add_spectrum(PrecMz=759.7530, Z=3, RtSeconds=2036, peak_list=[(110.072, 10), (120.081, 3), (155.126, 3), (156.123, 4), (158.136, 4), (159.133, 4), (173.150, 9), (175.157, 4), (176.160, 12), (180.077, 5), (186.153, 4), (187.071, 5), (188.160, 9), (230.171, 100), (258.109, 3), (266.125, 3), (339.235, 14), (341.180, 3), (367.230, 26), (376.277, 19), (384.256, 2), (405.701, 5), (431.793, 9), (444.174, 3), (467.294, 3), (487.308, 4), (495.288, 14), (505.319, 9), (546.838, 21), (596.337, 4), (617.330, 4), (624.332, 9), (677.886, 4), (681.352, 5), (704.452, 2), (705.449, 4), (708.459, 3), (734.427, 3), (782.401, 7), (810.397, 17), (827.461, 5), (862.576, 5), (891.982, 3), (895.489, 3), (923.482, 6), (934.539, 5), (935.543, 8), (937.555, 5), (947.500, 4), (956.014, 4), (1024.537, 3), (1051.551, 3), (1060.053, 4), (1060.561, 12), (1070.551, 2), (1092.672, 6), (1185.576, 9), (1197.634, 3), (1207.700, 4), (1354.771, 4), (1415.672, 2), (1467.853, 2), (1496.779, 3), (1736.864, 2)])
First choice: (+229.16)-HQEGEIFDTEK(+229.16)EK(+229.16)
Confidence in the match: 99%
PTMs: a TMT 6/10/11-plex tag on the N-terminus, a TMT 6/10/11-plex tag on K11 and a TMT 6/10/11-plex tag on K13
Calculated monoisotopic mass: 2276.2257 Da
Error: +5.0 ppm
Intensity explained: 74%
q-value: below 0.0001
Taxon: Mus musculus
Neutral mass: 2276.237 Da
Order taken from the database: T9-E10
Marked peaks:
y1 +K(+229.16): 376.277
y2 +E: 505.319
y3 +K(+229.16): 862.576
y3(2+): 431.793
y5 +TE: 1092.672
y5(2+): 546.838
y6 +D: 1207.700
y7 +F: 1354.771
y7(2+): 677.886
y8 +I: 1467.853
y8(2+): 734.427
y10(2+) +GE: 827.461
y11(2+) +E: 891.982
y12(2+) +Q: 956.014
b1 +(+229.16)-H: 367.230
b2 +Q: 495.288
b3 +E: 624.332
b4 +G: 681.352
b4(2+): 341.180
b5 +E: 810.397
b5(2+): 405.701
b6 +I: 923.482
b7 +F: 1070.551
b8 +D: 1185.576
b10 +TE: 1415.672
y2-18: 487.308
y12-17(2+): 947.500
a1: 339.235
a2: 467.294
a3: 596.337
a5: 782.401
a6: 895.489
internal EG: 187.071
internal QE: 258.109
internal QEGE: 444.174
H immonium: 110.072
F immonium: 120.081
cleaved tag: 230.171

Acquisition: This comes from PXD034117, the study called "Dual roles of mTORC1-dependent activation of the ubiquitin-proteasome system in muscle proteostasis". Sample source (organism): Mus musculus. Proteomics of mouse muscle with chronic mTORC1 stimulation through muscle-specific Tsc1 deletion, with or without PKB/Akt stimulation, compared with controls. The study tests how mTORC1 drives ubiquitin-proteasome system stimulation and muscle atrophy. Sample details: material: skeletal muscle. Proteins were subjected to digestion with trypsin. Source instrument: Q Exactive HF.